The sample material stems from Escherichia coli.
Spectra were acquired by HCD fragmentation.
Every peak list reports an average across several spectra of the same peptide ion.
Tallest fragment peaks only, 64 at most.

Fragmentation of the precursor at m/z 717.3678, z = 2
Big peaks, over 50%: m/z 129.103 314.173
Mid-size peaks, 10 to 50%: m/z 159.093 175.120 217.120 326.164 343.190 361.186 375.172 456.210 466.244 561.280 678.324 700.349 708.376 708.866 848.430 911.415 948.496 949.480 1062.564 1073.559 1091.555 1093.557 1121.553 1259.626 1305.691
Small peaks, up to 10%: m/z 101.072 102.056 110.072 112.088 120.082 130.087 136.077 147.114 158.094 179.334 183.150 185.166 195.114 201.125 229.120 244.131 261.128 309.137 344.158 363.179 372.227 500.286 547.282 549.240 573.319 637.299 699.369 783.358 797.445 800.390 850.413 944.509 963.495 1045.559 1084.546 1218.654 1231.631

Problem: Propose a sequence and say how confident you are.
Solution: WRQLNVFEGER
Match probability: 99%

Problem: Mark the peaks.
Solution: y1 (175.120), precursor-17^2 (708.866), y3 (361.186), y9 (1091.555), b8 (1073.559), b2-17 (326.164), b10 (1259.626), imm(W) (159.093), b2 (343.190), y8 (963.495), y7 (850.413), imm(E) (102.056), b7 (944.509), y5 (637.299), b6 (797.445), y1-17 (158.094), imm(Q) (101.072), a10 (1231.631), imm(F) (120.082), imm(R-17) (112.088), a8 (1045.559), y3-17 (344.158)

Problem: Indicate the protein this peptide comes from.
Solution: DNA-directed RNA polymerase subunit beta' (rpoC, P0A8T7), residues 1193 to 1203.

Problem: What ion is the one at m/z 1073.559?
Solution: Ion b8 is the peak at m/z 1073.559: the first 8 residues (WRQLNVFE), charge 1+.

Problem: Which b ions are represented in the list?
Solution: b2, b6, b7, b8 and b10.